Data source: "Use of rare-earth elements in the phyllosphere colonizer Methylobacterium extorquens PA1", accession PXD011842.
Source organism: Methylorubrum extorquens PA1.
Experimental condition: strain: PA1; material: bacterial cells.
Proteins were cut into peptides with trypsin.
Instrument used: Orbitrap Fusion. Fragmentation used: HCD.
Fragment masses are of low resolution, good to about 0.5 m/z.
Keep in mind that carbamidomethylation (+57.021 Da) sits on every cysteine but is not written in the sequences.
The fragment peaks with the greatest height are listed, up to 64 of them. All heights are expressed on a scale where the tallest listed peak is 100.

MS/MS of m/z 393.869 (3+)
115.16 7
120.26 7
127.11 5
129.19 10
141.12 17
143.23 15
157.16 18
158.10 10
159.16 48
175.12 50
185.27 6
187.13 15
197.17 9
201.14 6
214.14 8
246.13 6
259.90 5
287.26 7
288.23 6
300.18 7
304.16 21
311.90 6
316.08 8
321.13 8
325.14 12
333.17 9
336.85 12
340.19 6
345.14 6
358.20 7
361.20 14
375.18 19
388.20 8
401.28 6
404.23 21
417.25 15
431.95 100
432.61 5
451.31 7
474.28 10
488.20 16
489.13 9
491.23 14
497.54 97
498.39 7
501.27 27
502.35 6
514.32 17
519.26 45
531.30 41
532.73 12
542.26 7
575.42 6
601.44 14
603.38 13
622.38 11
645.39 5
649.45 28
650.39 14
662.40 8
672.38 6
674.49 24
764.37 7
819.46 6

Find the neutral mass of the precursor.
Taking the proton mass 1.00728 off the m/z and then multiplying by 3 gives 1178.585 Da.

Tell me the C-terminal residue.
The residue is arginine (R).

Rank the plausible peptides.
{"DAMGRPTYLR": "confident"}

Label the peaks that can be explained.
y1 (175.12), y3 (451.31), y5 (649.45), y5++ (325.14), y7++ (431.95), y8++ (497.54), y9++ (532.73), b2 (187.13), b4 (375.18), b5 (531.30), y1-H2O (157.16), b3-H2O (300.18), a2 (159.16), y5 M+1 (650.39)

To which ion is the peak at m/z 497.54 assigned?
The ion observed at m/z 497.54 is y8++. It represents the last 8 residues (MGRPTYLR), charge 2+.